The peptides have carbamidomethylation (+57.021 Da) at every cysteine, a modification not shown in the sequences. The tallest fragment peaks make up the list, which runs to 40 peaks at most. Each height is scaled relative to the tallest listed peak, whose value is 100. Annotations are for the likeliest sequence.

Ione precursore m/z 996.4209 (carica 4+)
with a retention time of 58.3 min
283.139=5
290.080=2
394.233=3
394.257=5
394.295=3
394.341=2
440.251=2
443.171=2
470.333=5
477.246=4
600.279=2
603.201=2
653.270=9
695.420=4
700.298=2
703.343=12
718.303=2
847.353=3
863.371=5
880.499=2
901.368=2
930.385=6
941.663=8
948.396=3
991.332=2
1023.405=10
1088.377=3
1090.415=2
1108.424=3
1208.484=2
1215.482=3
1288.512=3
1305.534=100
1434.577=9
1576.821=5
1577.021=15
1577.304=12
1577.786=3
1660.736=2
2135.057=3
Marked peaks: 283.139 [internal PGQ], 290.080 [internal CE], 440.251 [internal PTLQ], 443.171 [internal PGQC], 477.246 [y4], 600.279 [internal PTLQC], 603.201 [internal PGQCC], 653.270 [y11 2+], 700.298 [b6-H2O], 703.343 [y6], 718.303 [b6], 847.353 [b7], 863.371 [y7], 930.385 [b8-H2O], 948.396 [b8], 1023.405 [y8], 1090.415 [b9-H2O], 1108.424 [b9], 1208.484 [y10], 1288.512 [b11-H2O], 1305.534 [y11], 1434.577 [y12], 1660.736 [y14]
Sequences that fit:
#1 EVVCETETCPTLQCGEDEGQLLEPGQCCPECVAK	highly likely
Mods: only the fixed ones | Cleavages seen: 12 of 33 | From protein: Putative collagen alpha-1(V) chain (A0A3Q0KS63) | Residues: 31-64 | Neutral mass: 3981.654 Da | Order not shown by the fragments: E1-T6, P10-Q20, G25-Q26, P29-E30, C31-K34

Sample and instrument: Organism: Schistosoma mansoni. enzyme=trypsin. Which instrument? Q Exactive HF.